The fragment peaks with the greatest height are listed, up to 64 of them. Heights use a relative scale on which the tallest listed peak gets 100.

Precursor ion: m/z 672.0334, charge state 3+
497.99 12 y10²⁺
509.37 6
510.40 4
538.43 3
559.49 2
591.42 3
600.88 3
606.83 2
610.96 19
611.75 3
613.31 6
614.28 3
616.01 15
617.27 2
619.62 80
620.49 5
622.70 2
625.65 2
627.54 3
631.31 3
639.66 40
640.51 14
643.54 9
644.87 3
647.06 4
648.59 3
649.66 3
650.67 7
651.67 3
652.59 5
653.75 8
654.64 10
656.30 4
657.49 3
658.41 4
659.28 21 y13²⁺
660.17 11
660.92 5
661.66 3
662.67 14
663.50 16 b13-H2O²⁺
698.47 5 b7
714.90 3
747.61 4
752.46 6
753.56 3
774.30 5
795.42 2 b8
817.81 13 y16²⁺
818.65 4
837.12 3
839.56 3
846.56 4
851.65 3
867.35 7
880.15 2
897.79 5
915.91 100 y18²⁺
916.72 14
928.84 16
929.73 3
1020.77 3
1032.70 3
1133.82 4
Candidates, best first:
1) SPPVSTEPPKPPEPLTGGVK 90%
PTMs: none | Calculated monoisotopic mass: 2013.0783 Da | Share of listed intensity explained: 29% | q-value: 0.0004 | Taxon: Selaginella moellendorffii | Order taken from the database: S1-P2, P3-V4, S5-E7, P9-K10, P11-K20

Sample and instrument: Sample species: Selaginella moellendorffii. The sample: run type: fraction series; material: green tissue; extract: native protein extract, size exclusion chromatography; fraction: SEC fraction 05. Digested with trypsin. The mass spectrometer was Orbitrap Fusion Lumos. Fragments were measured at unit resolution, so match them within 0.5 m/z.